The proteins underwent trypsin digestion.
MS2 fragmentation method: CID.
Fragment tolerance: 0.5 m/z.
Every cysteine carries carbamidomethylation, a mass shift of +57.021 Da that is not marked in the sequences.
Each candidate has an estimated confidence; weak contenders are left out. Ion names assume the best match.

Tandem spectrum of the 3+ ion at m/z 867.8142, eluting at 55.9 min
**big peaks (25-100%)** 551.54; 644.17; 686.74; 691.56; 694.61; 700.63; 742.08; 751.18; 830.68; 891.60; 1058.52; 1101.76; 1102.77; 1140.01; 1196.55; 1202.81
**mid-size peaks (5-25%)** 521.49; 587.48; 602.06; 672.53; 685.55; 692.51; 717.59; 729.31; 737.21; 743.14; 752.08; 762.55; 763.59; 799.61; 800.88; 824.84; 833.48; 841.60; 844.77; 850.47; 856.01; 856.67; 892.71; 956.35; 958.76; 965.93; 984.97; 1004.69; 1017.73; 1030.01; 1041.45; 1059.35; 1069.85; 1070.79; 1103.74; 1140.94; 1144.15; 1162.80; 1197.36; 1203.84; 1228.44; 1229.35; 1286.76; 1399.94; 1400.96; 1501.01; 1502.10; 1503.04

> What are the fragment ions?
521.49: y5, 551.54: y11²⁺, 602.06: y12²⁺, 644.17: b11²⁺ or y18³⁺, 672.53: b6, 686.74: y19³⁺, 691.56: y7, 692.51: y7 M+1, 700.63: b12²⁺, 742.08: b13-H2O²⁺, 751.18: b13²⁺, 762.55: y8, 763.59: y8 M+1, 799.61: b14²⁺, 844.77: y16²⁺, 856.01: b15²⁺, 891.60: y9, 892.71: y9 M+1, 956.35: b17²⁺, 965.93: y18²⁺, 984.97: b18²⁺, 1004.69: y10, 1030.01: y19²⁺, 1041.45: b19²⁺, 1058.52: y20²⁺, 1069.85: b20²⁺, 1101.76: y11, 1102.77: y11 M+1, 1140.01: y21²⁺, 1196.55: y22²⁺, 1202.81: y12, 1203.84: y12 M+1, 1228.44: b23²⁺, 1286.76: b11, 1399.94: b12, 1400.96: b12 M+1, 1501.01: b13, 1502.10: b13 M+1

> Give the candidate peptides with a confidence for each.
LPLYGQELTRDITPIEAGIGFAVK, very high

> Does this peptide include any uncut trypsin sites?
Yes, 1; the enzyme did not cut after R10.

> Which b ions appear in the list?
b6, b11, b12, b13, b14, b15, b17, b18, b19, b20 and b23.

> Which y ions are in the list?
y5, y7, y8, y9, y10, y11, y12, y16, y18, y19, y20, y21 and y22.